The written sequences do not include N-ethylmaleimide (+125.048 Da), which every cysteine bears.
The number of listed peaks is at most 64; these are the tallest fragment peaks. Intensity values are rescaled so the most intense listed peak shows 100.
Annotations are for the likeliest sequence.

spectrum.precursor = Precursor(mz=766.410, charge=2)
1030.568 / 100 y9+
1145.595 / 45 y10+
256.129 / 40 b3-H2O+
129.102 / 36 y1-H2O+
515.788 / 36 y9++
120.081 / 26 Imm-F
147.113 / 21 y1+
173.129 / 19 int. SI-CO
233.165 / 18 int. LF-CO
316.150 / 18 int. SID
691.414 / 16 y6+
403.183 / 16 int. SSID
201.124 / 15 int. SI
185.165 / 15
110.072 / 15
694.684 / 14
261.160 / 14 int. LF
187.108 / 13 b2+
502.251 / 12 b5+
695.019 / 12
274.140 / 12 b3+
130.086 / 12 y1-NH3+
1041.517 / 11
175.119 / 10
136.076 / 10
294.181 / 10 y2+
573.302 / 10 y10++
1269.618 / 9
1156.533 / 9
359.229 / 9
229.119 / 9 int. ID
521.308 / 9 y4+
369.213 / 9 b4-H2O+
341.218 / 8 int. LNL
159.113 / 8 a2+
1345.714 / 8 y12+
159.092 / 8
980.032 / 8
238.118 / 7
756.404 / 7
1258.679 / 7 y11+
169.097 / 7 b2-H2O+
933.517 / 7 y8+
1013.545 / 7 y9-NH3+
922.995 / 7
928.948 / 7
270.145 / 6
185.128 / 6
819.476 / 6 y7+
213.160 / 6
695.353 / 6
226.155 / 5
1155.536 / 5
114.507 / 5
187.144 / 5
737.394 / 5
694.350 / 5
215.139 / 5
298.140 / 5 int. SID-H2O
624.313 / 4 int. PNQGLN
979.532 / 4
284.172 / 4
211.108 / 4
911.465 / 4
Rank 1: VSSIDPNQGLNLFK
Confidence: 0.99
Competing matches: nothing close
Modifications: none
Molecular formula: C68H110N18O22
Intensity explained: 71%
Cleavages seen: 10 of 13
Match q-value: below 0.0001
Precursor neutral mass: 1530.805 Da

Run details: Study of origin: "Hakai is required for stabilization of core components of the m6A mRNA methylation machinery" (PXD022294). The sample under study is from Drosophila melanogaster. Sample details: strain: S2R+; material: cells; genotype: control knockdown (lacZ dsRNA). Digestion of the proteins employed trypsin. Instrument used: Q Exactive Plus. Fragmentation used: HCD.